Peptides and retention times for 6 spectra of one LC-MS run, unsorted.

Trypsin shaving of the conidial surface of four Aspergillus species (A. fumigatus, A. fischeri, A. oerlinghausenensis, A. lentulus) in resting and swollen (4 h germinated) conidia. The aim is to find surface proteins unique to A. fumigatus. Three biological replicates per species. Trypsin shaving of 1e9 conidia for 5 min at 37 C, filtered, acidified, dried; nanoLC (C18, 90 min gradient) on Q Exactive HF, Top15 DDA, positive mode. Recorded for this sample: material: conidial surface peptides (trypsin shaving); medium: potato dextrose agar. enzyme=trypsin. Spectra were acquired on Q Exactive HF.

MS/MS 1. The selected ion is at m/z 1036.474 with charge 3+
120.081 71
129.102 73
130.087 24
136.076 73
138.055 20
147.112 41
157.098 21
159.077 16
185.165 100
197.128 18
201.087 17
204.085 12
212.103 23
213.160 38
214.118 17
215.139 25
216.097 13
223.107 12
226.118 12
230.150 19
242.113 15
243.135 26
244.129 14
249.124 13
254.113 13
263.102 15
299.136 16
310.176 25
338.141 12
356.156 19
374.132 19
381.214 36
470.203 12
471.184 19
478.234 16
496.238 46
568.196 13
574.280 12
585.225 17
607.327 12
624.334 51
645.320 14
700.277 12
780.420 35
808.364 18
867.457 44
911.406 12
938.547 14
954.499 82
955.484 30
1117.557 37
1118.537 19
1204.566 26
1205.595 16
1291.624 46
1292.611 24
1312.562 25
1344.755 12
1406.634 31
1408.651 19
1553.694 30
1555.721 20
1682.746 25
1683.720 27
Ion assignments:
y1+ +K	147.112
y2+ +Y	310.176
y3+ +A	381.214
y4+ +D	496.238
y5+ +K	624.334
y7+ +GV	780.420
y8+ +S	867.457
y9+ +S	954.499
y10+ +Y	1117.557
y11+ +S	1204.566
y12+ +S	1291.624
y13+ +D	1406.634
y14+ +F	1553.694
y15+ +E	1682.746
b2+ +LV	213.160
b11+	911.406
b15+	1312.562
y1-H2O+	129.102
y1-NH3+	130.087
y4-H2O+	478.234
b16-NH3+	1408.651
a2+	185.165
int. VG	157.098
int. SA	159.077
int. AE	201.087
int. GGP	212.103
int. VGG	214.118
int. EI-CO	215.139
int. GPS	242.113
int. EI	243.135
int. KD	244.129
int. FD	263.102
int. GGPS	299.136
int. PSGN	356.156
int. SGND	374.132
int. PSGND	471.184
immonium F	120.081
immonium Y	136.076
Proposed sequence: LVGGPSGNDGGNSAEIEFDSSYSSGVKDAYK
Reliability: 0.99
Recorded at 49.8 min

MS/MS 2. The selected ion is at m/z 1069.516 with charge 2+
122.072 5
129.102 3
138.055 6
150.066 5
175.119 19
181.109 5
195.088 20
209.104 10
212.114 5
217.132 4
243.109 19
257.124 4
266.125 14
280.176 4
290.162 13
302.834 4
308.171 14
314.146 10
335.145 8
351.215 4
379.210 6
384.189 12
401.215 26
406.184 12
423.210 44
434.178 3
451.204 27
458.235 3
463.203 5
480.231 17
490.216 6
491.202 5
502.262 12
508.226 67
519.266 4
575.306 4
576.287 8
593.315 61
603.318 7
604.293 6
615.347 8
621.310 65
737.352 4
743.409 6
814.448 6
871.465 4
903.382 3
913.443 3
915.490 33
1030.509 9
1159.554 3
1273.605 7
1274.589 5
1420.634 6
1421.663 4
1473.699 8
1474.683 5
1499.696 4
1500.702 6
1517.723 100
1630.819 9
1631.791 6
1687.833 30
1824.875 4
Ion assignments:
y1+ +R	175.119
y3+ +PE	401.215
y4+ +T	502.262
y5+ +L	615.347
y6+ +Q	743.409
y7+ +A	814.448
y8+ +T	915.490
y9+ +D	1030.509
y10+ +E	1159.554
y11+ +N	1273.605
y13+ +PF	1517.723
y14+ +L	1630.819
y15+ +G	1687.833
y16+ +H	1824.875
b3+ +GGQ	243.109
b4+ +A	314.146
b5+ +H	451.204
b6+ +G	508.226
b7+ +L	621.310
y3-NH3+	384.189
y13-NH3+	1500.702
b5-NH3+	434.178
b6-H2O+	490.216
b6-NH3+	491.202
a5+	423.210
a6+	480.231
a7+	593.315
int. AH-CO	181.109
int. HG	195.088
int. AH	209.104
int. GQA	257.124
int. AHG	266.125
int. HGL	308.171
int. AHGL	379.210
Proposed sequence: GGQAHGLPFNEDTAQLTPER
Reliability: 0.99
Recorded at 46.3 min

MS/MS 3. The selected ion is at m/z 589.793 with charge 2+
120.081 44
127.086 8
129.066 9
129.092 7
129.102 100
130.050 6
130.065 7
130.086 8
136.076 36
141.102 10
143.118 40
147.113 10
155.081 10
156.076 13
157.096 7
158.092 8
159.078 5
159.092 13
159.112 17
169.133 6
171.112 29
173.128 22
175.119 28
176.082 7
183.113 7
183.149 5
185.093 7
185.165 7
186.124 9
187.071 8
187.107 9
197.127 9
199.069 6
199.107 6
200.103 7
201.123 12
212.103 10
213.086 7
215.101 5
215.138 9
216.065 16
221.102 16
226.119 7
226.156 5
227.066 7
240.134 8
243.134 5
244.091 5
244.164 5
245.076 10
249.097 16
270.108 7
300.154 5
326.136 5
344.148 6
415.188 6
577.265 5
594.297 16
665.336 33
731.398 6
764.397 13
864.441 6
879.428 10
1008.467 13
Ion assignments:
y1+ +R	175.119
y6+	594.297
y7+ +A	665.336
y8+ +V	764.397
y9+ +D	879.428
y10+ +E	1008.467
b2+ +AV	171.112
b3+ +E	300.154
b4+ +D	415.188
y1-NH3+	158.092
y6-NH3+	577.265
a2+	143.118
immonium F	120.081
Proposed sequence: AVEDVAGSFGAR
Reliability: 0.99
Recorded at 41.5 min

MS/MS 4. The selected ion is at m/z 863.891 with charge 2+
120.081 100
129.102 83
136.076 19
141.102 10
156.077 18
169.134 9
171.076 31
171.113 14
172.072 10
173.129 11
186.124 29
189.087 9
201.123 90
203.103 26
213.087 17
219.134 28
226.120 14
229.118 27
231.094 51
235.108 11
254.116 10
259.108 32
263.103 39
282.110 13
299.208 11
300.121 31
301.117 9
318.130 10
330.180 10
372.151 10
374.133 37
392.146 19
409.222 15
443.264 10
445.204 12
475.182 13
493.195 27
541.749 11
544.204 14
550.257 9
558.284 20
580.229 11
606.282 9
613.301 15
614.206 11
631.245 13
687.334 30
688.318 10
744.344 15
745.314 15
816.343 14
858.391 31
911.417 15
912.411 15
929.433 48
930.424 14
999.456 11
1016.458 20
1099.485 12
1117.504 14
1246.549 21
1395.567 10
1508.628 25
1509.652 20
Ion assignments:
y2+ +IS	219.134
b2+ +IG	171.113
b3+ +K	299.208
b5+ +GS	443.264
b6+ +D	558.284
b7+ +E	687.334
b8+ +G	744.344
b9+ +N	858.391
b10+ +A	929.433
b11+ +S	1016.458
b12+ +T	1117.504
b13+ +E	1246.549
b15+ +FD	1508.628
y2-H2O+	201.123
b10-H2O+	911.417
b10-NH3+	912.411
b11-NH3+	999.456
b12-H2O+	1099.485
b12-H2O++	550.257
b14-H2O++	688.318
int. ST-H2O	171.076
int. GN	172.072
int. GK	186.124
int. ST	189.087
int. TE-CO	203.103
int. TE-H2O	213.087
int. DI	229.118
int. TE	231.094
int. FD-CO	235.108
int. FD	263.103
int. STE	318.130
int. EGNA	372.151
int. EFD-H2O	374.133
int. EFD	392.146
immonium F	120.081
Proposed sequence: IGKGSDEGNASTEFDIS
Reliability: 0.99
Recorded at 43.7 min

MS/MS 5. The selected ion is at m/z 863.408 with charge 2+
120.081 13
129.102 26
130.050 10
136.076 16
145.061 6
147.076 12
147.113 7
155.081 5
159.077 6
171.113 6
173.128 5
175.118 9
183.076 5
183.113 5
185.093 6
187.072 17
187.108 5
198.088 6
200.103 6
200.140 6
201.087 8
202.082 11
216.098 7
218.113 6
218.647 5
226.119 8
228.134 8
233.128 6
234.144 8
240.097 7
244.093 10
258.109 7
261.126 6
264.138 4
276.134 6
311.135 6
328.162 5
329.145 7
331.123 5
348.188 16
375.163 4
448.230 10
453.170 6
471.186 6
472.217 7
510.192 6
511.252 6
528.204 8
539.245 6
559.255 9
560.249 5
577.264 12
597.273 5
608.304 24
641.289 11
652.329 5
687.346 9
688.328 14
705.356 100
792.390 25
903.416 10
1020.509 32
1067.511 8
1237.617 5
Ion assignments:
y1+ +K	147.113
y2+ +S	234.144
y3+ +N	348.188
y4+ +Y	511.252
y5+ +P	608.304
y6+ +P	705.356
y7+ +S	792.390
y9+ +FQ	1067.511
y11+ +GL	1237.617
b2+ +SG	145.061
b3+ +G	202.082
b4+ +E	331.123
y1-H2O+	129.102
y6-H2O+	687.346
y6-NH3+	688.328
y8-NH3+	903.416
b6-H2O+	471.186
b7-H2O+	528.204
b8-H2O+	641.289
int. GT	159.077
int. GL	171.113
int. SP	185.093
int. GE	187.072
int. QS-H2O	198.088
int. QS	216.098
int. PY-CO	233.128
int. GGE	244.093
int. PY	261.126
int. FQ	276.134
int. PYN	375.163
int. PPYN	472.217
int. PPYNS	559.255
immonium F	120.081
immonium Y	136.076
Proposed sequence: SGGEGTGLFQSPPYNSK
Reliability: 0.99
Recorded at 46.1 min

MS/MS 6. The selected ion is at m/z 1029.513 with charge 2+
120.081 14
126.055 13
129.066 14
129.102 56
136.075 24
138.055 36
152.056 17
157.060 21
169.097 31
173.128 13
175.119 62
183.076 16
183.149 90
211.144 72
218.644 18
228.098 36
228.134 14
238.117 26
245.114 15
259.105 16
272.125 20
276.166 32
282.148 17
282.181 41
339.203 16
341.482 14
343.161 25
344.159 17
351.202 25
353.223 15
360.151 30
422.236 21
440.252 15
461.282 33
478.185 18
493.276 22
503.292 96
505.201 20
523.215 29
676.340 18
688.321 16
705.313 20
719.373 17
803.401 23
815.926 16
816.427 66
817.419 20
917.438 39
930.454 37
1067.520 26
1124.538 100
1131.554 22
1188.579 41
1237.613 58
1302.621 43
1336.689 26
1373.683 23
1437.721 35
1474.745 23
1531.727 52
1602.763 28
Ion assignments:
y1+ +R	175.119
y2+ +T	276.166
y4+ +NI	503.292
y7+ +AND	803.401
y8+ +N	917.438
y10+ +TL	1131.554
y11+ +G	1188.579
y12+ +N	1302.621
y13+ +A	1373.683
y14+ +T	1474.745
y15+ +G	1531.727
y16+ +A	1602.763
b4+	343.161
b2-H2O+	157.060
b3-H2O+	228.098
b13-NH3+	1124.538
b14-H2O+	1237.613
int. APL	282.181
int. PLAG	339.203
int. PLAGT	440.252
Proposed sequence: SSAPLAGTANGTLNANDNITR
Reliability: 0.99
Recorded at 42.9 min